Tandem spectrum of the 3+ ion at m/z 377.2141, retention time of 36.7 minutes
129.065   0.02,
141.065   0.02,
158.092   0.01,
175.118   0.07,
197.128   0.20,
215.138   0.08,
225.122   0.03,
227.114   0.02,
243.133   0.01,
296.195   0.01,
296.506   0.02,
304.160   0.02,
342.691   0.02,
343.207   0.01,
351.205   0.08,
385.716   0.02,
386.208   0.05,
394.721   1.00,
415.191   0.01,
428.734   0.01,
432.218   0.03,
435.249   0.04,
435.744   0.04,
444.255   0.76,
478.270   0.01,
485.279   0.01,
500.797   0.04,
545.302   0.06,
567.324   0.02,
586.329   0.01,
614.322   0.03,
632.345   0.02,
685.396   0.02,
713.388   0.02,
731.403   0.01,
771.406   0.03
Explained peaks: 394.721: y6²⁺, 444.255: y7²⁺, 215.138: a2, 351.205: y5²⁺, 175.118: y1, 545.302: y4, 386.208: y6-NH3²⁺, 500.797: y8²⁺, 435.744: y7-NH3²⁺, 435.249: y7-H2O²⁺, 771.406: y6-NH3, 432.218: y3, 225.122: b2-H2O, 304.160: y2, 385.716: y6-H2O²⁺, 296.506: y7³⁺, 567.324: b5-H2O, 342.691: y5-NH3²⁺, 158.092: y1-NH3, 485.279: internal-SRLQ, 415.191: y3-NH3, 243.133: b2, 343.207: internal-VSR
Top hit: ELVSRLQER (99%)
PTMs: none
Chemical formula: C47H84N16O16
Calculated monoisotopic mass: 1128.6251 Da
Precursor error: -4.1 ppm
Backbone bonds with an ion: 8 of 8
Species: Homo sapiens
Measured neutral mass: 1128.620 Da

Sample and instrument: Organism(s): Homo sapiens. The enzyme used for digestion was trypsin. How were the ions fragmented? By HCD.